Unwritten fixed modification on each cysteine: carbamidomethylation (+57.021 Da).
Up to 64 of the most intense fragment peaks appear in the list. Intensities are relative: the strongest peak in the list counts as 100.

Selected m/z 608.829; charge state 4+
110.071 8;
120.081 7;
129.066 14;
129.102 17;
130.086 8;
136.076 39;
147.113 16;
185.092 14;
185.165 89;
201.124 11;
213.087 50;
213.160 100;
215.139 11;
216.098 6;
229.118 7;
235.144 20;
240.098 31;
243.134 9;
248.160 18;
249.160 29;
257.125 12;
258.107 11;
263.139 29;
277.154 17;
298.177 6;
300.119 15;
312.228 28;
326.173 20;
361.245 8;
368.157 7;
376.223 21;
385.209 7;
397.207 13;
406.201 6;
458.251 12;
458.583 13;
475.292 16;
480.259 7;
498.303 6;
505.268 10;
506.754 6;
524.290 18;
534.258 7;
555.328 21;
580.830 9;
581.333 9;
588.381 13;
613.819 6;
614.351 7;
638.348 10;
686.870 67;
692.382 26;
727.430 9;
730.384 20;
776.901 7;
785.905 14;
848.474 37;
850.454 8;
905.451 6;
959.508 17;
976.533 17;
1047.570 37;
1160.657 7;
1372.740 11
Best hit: VLVYIEQQSPDIAQGVHGHLTK
P(correct): 99%
Molecular formula: C109H174N30O33
Explained intensity: 92%
Bonds covered: 17 of 21
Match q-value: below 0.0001
Observed mass: 2431.287 Da
Stretches of unproven order: V1-L2, E6-Q8, G15-V16
Peak identities: 147.113 -> y1+; 248.160 -> y2+; 361.245 -> y3+; 498.303 -> y4+; 555.328 -> y5+; 692.382 -> y6+; 848.474 -> y8+; 976.533 -> y9+; 1047.570 -> y10+; 524.290 -> y10++; 1160.657 -> y11+; 580.830 -> y11++; 638.348 -> y12++; 1372.740 -> y13+; 686.870 -> y13++; 458.251 -> y13+++; 730.384 -> y14++; 213.160 -> b2+; 312.228 -> b3+; 475.292 -> b4+; 588.381 -> b5+; 129.102 -> y1-H2O+; 130.086 -> y1-NH3+; 959.508 -> y9-NH3+; 480.259 -> y9-NH3++; 785.905 -> y15-NH3++; 185.165 -> a2+; 185.092 -> internal SP; 201.124 -> internal DI-CO; 213.087 -> internal PD; 215.139 -> internal LT; 216.098 -> internal QS; 229.118 -> internal DI; 235.144 -> internal VY-CO; 240.098 -> internal EQ-H2O; 243.134 -> internal IE; 249.160 -> internal YI-CO; 257.125 -> internal QQ; 258.107 -> internal EQ; 263.139 -> internal VY; 277.154 -> internal YI; 300.119 -> internal SPD; 326.173 -> internal PDI; 376.223 -> internal LVY; 397.207 -> internal PDIA; 406.201 -> internal YIE; 505.268 -> internal VYIE; 534.258 -> internal YIEQ; 110.071 -> imm(H); 136.076 -> imm(Y); 458.583 -> y13+++ 13C; 581.333 -> y11++ 13C

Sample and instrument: Species: Solanum lycopersicum. Recorded for this sample: strain: Micro-Tom; material: stamens from 10 mm floral buds. enzyme=trypsin. Spectra from Q Exactive.